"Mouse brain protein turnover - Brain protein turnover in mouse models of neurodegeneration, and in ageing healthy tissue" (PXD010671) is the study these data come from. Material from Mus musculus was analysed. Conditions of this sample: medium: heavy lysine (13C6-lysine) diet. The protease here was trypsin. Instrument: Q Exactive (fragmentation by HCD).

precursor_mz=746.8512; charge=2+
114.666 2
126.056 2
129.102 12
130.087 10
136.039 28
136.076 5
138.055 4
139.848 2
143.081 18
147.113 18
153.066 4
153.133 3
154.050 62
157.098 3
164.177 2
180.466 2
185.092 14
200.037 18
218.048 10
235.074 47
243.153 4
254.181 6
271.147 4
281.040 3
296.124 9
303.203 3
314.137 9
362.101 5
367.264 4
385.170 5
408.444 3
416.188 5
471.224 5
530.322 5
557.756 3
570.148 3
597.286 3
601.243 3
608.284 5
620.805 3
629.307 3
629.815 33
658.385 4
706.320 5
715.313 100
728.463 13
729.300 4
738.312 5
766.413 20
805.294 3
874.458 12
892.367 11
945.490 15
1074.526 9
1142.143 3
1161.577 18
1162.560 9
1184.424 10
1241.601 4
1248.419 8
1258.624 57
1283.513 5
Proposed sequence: SM[Oxidation]PSEASEQYLTK[Label:13C(6)] [confident, 99%]
Mods: oxidation on M2 and a heavy SILAC label on K13; Monoisotopic mass: 1491.6859 Da; Matched intensity: 36%; Protein: Neuronal cell adhesion molecule (Nrcam, Q810U4); Residues: 724-736; Order not shown by the fragments: S1-M2, S7-E8
Fragment assignments:
1258.624,y11
235.074,b2
629.815,y11++
1161.577,y10
945.490,y8
874.458,y7
1074.526,y9
296.124,int. PSE-H2O
314.137,int. PSE
254.181,y2
530.322,y4
136.076,imm(Y)
385.170,int. PSEA
367.264,y3
658.385,y5
1241.601,y11-NH3
620.805,y11-H2O++
601.243,int. PSEASE
153.133,y1